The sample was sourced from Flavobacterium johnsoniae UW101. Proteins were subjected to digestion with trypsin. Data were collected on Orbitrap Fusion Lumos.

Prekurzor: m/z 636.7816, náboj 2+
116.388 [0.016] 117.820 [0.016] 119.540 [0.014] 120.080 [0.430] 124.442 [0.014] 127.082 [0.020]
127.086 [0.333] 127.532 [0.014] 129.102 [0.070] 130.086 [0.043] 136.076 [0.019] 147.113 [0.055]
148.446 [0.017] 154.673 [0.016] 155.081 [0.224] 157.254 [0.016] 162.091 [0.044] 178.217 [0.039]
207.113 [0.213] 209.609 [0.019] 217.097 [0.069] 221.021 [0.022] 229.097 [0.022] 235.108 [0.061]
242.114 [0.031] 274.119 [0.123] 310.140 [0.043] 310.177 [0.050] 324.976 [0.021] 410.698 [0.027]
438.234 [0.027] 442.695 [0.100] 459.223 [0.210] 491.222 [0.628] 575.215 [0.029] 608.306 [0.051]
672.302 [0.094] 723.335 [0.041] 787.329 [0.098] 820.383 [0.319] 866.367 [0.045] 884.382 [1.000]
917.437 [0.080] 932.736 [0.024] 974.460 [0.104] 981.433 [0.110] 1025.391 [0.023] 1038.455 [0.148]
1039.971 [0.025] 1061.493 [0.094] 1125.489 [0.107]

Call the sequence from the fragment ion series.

The precursor appears at m/z 636.7816 with charge 2+; its neutral mass is 1271.549 Da.

With water plus a proton (19.018) as the starting point, the y ladder from the C-terminus reads:
y1 147.113: +128.095 = K
y2 310.177: +163.064 = Y
y3 438.234: +128.057 = Q
y5 672.302: +234.068 = a mass that would fit M(+15.99) + S
y6 787.329: +115.027 = D
y7 884.382: +97.053 = P
y8 981.433: +97.051 = P
y9 1038.455: +57.022 = G
y10 1125.489: +87.034 = S
Going from the last y ion to the whole peptide (MH+): 147.07 = F

Result: FSGPPD<gap 234.068>QYK, incomplete where a mass is shown.

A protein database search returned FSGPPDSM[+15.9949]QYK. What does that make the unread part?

Gap 234.068 -> SM[+15.9949] (234.067)
Peptide mass: 1271.549 Da (calculated).

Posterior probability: 0.99
Annotation: y1 = 147.113, y2 = 310.177, y3 = 438.234, y5 = 672.302, y6 = 787.329, y7 = 884.382, y7++ = 442.695, y8 = 981.433, y8++ = 491.222, y9 = 1038.455, y10 = 1125.489, b2 = 235.108, y1-H2O = 129.102, y1-NH3 = 130.086, y5-CH4SO = 608.306, y6-CH4SO = 723.335, y7-CH4SO = 820.383, y7-H2O = 866.367, y7-CH4SO++ = 410.698, y8-CH4SO = 917.437, y8-CH4SO++ = 459.223, y9-CH4SO = 974.460, y10-CH4SO = 1061.493, b2-H2O = 217.097, b3-H2O = 274.119, a2 = 207.113, GP-CO internal = 127.086, GP internal = 155.081, SGP internal = 242.114, PPD internal = 310.140, PDSM[+15.9949]Q internal = 575.215, immonium F = 120.080, immonium Y = 136.076